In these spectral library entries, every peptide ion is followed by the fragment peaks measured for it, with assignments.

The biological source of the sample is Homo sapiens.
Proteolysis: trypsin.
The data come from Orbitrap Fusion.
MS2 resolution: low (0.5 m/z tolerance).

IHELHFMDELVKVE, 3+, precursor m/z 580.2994
120.24 193 Imm-F
123.15 195
129.16 999
159.07 161
166.08 266
175.02 170
184.33 174
202.16 443
203.18 183
229.25 166
245.03 312
247.08 194 y2
251.09 321 b2
284.43 457
285.12 216
301.75 247
315.53 150 b5(2+)
332.80 179
358.19 205 y3-17
375.24 289 y3
380.14 357 b3
407.96 155
455.92 235 b11(3+)
473.37 208
485.67 233
493.36 272 b4
499.24 212
512.37 241 b8(2+)
517.23 259
518.21 198
520.39 412
562.80 196
567.56 156
577.06 644 b9(2+)
630.31 269 b5
684.44 175
773.28 158
1152.61 229 b9
1153.59 174 b9 M+1
1154.61 149
Certainty: 99%